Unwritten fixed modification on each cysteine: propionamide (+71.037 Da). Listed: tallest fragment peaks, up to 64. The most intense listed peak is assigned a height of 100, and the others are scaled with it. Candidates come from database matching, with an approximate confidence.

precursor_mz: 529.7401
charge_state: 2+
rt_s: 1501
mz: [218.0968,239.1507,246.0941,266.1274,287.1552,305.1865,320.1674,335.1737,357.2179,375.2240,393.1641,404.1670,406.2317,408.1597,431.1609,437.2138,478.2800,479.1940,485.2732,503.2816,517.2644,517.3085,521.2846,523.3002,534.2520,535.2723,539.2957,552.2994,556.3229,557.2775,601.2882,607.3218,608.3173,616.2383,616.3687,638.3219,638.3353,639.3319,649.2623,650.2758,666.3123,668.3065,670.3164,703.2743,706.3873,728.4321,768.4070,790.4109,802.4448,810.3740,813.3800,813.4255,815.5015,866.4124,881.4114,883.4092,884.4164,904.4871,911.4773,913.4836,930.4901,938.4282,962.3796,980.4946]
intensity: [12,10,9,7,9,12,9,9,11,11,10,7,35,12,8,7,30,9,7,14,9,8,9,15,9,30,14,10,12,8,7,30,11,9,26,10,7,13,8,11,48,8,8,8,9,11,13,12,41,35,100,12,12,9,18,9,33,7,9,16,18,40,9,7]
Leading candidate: CAFMETSAK
Probability correct: 0.99
Precursor error: +7.9 ppm | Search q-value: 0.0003 | Measured neutral mass: 1057.466 Da | Residues the ladder does not order: S7-K9
Peak assignments: 305.1865 = y3, 406.2317 = y4, 535.2723 = y5, 666.3123 = y6, 813.3800 = y7, 884.4164 = y8, 246.0941 = b2, 393.1641 = b3, 517.2644 = y5-H2O, 866.4124 = y8-H2O, 218.0968 = a2, 408.1597 = int. FME, 479.1940 = int. AFME
Probable second peptide in the scan: KQWLQEVK, 2+, precursor 529.81. Ions: 375.2240 = y3, 503.2816 = y4, 556.3229 = b4, 616.3687 = y5, 802.4448 = y6, 813.4255 = b6

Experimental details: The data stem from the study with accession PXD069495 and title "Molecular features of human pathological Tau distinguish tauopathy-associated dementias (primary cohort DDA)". The biological material was derived from Homo sapiens. Conditions of this sample: material: cerebral cortex; clinical group: Alzheimer disease; extract: sarkosyl-insoluble fraction. Enzyme used for proteolysis: trypsin. Instrument of acquisition: timsTOF Pro.